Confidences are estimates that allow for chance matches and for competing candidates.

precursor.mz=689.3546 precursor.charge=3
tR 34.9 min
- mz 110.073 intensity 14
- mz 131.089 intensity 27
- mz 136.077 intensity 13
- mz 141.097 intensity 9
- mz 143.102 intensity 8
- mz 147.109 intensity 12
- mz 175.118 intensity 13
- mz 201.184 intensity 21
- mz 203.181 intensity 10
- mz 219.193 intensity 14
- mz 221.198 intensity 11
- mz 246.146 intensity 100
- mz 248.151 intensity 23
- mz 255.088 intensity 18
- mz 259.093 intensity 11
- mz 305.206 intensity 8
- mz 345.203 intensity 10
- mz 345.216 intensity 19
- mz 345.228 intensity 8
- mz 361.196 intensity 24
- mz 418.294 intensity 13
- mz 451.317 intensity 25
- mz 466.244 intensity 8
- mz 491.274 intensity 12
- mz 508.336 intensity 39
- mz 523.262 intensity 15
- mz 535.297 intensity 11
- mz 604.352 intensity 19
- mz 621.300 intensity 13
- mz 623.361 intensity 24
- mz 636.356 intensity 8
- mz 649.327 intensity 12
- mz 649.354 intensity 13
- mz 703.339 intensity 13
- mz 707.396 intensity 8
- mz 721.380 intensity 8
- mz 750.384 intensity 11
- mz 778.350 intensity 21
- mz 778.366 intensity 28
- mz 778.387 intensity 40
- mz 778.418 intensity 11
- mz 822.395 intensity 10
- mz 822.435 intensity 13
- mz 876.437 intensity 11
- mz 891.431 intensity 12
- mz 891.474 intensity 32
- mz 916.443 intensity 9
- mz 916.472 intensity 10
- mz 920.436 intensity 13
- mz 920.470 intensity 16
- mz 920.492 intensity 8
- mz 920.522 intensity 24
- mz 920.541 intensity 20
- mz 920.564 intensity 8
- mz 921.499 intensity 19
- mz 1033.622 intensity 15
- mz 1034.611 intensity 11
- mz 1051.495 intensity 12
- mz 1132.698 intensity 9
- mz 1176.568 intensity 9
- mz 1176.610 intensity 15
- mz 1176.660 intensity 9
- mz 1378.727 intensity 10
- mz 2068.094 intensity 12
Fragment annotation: {"175.12": "y1", "361.20": "y2", "703.34": "y5", "916.47": "y7", "491.27": "b2", "604.35": "b3", "920.47": "b7", "1051.50": "b8"}
Putative peptide: [iTRAQ8plex]-DAISGGDMVNVNLDWR
Match probability: 90%
Lower-ranked matches: n/a
Modifications: an iTRAQ 8-plex tag on the N-terminus; Calculated mass: 2065.0205 Da; Explained intensity: 12%; Cleavages seen: 8 of 15; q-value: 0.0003; Neutral mass: 2065.042 Da; Order not shown by the fragments: D1-A2, S4-D7, N10-V11, N12-D14

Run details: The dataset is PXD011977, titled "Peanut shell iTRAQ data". Derived from Arachis hypogaea. Experimental condition: run type: fraction series; material: shell; extract: high-pH reversed-phase peptide fraction; itraq channels: mixed treatment conditions. Cleaved with trypsin. Tandem mass spectra were obtained on TripleTOF 5600.